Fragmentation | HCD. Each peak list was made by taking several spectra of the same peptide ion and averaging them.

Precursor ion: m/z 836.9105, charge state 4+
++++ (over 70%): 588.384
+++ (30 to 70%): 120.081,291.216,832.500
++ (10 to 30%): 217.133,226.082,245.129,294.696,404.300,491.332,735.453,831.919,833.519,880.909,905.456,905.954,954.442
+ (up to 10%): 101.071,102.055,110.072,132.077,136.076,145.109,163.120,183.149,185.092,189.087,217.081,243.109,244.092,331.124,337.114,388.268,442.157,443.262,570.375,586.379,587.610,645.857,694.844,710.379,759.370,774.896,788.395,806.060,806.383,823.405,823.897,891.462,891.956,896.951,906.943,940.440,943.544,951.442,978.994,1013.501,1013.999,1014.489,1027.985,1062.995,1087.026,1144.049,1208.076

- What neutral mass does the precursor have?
  3343.613 Da. Working: subtract the proton mass 1.00728 from the m/z, then multiply by 4.

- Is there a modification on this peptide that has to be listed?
  Yes, the following: an iTRAQ 4-plex tag on the N-terminus, an iTRAQ 4-plex tag on K3, phosphorylation on S5 and an iTRAQ 4-plex tag on K23.

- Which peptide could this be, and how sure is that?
  [iTRAQ4plex]-DRK[iTRAQ4plex]QS[Phospho]LYEEENFFSENQPFPSLK[iTRAQ4plex] (99%)

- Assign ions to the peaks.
  101.071 is Imm-Q | 102.055 is Imm-E | 120.081 is Imm-F | 136.076 is Imm-Y | 145.109 is intact tag | 185.092 is internal PS | 189.087 is internal SE-CO | 217.081 is internal SE | 217.133 is internal PF-CO | 226.082 is internal EN-H2O | 243.109 is internal NQ | 244.092 is internal EN | 245.129 is internal PF | 291.216 is y1 | 294.696 is y4^2+ | 331.124 is internal SEN | 404.300 is y2 | 443.262 is b5-H3PO4^2+ | 491.332 is y3 | 570.375 is y4-H2O | 587.610 is b11^3+ | 588.384 is y4 | 694.844 is b8^2+ | 710.379 is b9-H3PO4^2+ | 735.453 is y5 | 759.370 is b9^2+ | 774.896 is b10-H3PO4^2+ | 823.897 is b10^2+ | 831.919 is b11-H3PO4^2+ | 832.500 is y6 | 880.909 is b11^2+ | 905.456 is b12-H3PO4^2+ | 905.954 is y14-NH3^2+ | 943.544 is y7-NH3 | 954.442 is b12^2+ | 1027.985 is b13^2+ | 1062.995 is b14-NH3^2+ | 1087.026 is b15-H3PO4^2+ | 1144.049 is b16-H3PO4^2+ | 1208.076 is b17-H3PO4^2+